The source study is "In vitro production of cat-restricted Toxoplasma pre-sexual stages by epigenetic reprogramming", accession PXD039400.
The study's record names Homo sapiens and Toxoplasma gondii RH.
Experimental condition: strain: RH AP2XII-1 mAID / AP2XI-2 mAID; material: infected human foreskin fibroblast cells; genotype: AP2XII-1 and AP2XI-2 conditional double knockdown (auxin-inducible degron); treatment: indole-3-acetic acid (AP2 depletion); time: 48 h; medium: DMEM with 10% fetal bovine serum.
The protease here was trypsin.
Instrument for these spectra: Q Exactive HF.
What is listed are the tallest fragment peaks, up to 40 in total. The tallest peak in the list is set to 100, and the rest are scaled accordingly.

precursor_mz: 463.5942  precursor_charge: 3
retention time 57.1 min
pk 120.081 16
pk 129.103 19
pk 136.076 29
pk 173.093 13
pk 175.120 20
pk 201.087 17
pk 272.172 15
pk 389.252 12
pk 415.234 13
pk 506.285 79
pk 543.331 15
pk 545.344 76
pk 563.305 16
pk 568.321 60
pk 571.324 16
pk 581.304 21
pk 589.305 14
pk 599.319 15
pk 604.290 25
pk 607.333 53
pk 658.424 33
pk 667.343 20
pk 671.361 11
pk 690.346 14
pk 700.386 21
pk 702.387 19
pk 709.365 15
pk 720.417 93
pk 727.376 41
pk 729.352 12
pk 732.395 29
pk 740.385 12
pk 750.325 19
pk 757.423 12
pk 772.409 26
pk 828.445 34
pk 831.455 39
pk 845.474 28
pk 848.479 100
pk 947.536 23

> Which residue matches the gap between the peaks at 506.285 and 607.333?
The difference is 101.048, which corresponds to threonine (T), residue mass 101.048.

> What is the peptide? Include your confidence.
  AEVAAVQLTPHPR, confident

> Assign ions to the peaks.
a_2 = 173.093 | y_1 = 175.120 | b_2 = 201.087 | y_2 = 272.172 | y_4 = 506.285 | b_12-NH3++ = 599.319 | y_5 = 607.333 | y_6 = 720.417 | y_7-NH3 = 831.455 | y_7 = 848.479 | y_8 = 947.536
Probably co-isolated: KGQTPSQIGVTLR (3+), giving y_3 = 389.252 | b_4 = 415.234 | y_5 = 545.344 | y_6 = 658.424 | b_7 = 727.376